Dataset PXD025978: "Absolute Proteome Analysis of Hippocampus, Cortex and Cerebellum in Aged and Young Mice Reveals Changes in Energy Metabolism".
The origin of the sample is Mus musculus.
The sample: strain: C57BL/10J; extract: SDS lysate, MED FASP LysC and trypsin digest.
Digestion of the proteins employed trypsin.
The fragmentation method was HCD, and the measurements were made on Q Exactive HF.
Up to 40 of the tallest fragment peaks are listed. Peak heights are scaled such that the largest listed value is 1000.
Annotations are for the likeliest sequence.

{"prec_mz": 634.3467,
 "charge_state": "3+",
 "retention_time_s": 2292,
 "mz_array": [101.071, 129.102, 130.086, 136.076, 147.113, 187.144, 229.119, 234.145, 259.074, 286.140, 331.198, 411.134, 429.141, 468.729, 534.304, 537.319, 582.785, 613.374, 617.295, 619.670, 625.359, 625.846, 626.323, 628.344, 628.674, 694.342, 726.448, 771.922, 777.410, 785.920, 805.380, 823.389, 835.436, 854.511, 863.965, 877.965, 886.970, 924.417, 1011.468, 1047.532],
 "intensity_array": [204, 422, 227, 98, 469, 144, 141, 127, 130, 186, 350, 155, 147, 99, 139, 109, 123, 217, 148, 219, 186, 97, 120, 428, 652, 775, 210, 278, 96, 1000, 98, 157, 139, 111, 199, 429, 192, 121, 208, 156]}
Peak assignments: 147.113: y1 +K, 234.145: y2 +S, 331.198: y3 +P, 1047.532: y10, 613.374: b5, 726.448: b6 +L, 854.511: b7 +Q, 785.920: b14^2+, 877.965: b16^2+ +PS, 129.102: y1-18, 130.086: y1-17, 835.436: y15-17^2+, 777.410: b14-17^2+, 187.144: a2, 628.344: precursor-18^3+, 628.674: precursor-17^3+, 101.071: immonium Q
Top candidate: TIRLELQGSNSRSQPSK [0.90]
Calculated monoisotopic mass: 1900.0126 Da
Explained intensity: 57%
Bond coverage: 6 of 16
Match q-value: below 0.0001
Source protein: Nucleolin (Ncl, P09405)
Organism: Mus musculus
Residues the ladder does not order: T1-E5, G8-Q14